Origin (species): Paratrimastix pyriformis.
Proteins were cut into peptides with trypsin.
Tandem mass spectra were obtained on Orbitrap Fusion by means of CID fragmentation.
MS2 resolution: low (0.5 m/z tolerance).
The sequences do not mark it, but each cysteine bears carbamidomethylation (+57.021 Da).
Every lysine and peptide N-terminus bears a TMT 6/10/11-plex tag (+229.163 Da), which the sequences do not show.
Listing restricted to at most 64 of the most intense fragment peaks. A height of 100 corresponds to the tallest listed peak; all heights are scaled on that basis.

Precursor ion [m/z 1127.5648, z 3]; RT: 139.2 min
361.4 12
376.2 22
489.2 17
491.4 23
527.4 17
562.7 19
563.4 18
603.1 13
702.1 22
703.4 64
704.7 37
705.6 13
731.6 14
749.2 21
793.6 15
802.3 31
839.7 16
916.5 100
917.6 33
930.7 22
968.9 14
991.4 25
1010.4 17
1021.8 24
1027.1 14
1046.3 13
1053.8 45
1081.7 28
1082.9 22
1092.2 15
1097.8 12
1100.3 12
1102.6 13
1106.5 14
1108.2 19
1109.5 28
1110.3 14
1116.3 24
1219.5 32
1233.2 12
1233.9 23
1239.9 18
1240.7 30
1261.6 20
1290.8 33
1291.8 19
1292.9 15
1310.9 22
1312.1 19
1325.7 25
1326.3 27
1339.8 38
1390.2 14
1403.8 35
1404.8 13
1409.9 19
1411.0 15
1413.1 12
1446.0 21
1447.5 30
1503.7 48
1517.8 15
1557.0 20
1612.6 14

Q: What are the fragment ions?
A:
- y1, 376.2
- y2, 489.2
- y4, 731.6
- y6, 916.5
- y7, 1053.8
- y7 2+, 527.4
- y9, 1239.9
- y10, 1310.9
- y11, 1409.9
- y12, 1557.0
- y16 2+, 1046.3
- y17 2+, 1081.7
- y21 2+, 1339.8
- y23 2+, 1446.0
- b2, 491.4
- b4, 703.4
- b5, 802.3
- b6, 930.7
- b8, 1219.5
- b10, 1403.8
- b11, 1517.8
- b12 2+, 839.7
- b19 2+, 1233.2
- b20 2+, 1261.6
- b21 2+, 1325.7
- b22 2+, 1390.2
- b24 2+, 1503.7
- b15-H2O 2+, 1027.1
- y6 M+1, 917.6
- y10 M+1, 1312.1
- b10 M+1, 1404.8
- y11 M+1, 1411.0

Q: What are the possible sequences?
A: FNPDVQCEAINCFFVADAHGQEILK
Conf.: very high, 99%
Competing matches: none close

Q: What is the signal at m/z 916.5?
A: The ion observed at m/z 916.5 is y6. It represents the last 6 residues (GQEILK), charge 1+.

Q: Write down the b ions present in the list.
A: b2, b4, b5, b6, b8, b10, b11, b12, b19, b20, b21, b22 and b24.